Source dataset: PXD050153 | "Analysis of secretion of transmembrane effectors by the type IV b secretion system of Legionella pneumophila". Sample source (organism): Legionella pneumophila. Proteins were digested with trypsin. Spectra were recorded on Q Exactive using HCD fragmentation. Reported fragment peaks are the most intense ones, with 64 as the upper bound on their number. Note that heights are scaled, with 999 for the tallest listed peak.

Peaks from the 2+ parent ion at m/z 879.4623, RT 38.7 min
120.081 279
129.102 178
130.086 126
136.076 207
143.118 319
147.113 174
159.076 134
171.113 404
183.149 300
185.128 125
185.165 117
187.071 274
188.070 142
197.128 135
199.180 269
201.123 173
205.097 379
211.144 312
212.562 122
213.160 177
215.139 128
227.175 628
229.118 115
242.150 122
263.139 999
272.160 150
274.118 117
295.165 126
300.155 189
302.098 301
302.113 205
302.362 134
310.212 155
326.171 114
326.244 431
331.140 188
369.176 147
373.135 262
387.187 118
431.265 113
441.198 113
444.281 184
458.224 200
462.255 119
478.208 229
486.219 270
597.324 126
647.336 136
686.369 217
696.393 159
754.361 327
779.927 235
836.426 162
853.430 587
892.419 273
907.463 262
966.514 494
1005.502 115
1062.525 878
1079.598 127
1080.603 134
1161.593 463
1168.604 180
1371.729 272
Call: GLTDPIVGLNMGQTAE(me)K
Posterior probability: 85%
Other contenders: none found
Mass error: +4.0 ppm
Matched intensity: 31%
Residues whose order the peaks leave open: G1-L2, P5-I6, N10-M11, T14-E16
Ion assignments:
ion	m/z
y1 +K	147.113
y4 +TAE(me)	462.255
y6 +GQ	647.336
y8 +NM	892.419
y9 +L	1005.502
y10 +G	1062.525
y11 +V	1161.593
y13 +PI	1371.729
y13^2	686.369
b2 +GL	171.113
b3 +T	272.160
b4 +D	387.187
b6 +PI	597.324
b7 +V	696.393
b12	1168.604
y1-H2O	129.102
y1-NH3	130.086
b4-H2O	369.176
a2	143.118
internal-PIV	310.212
internal-DPI	326.171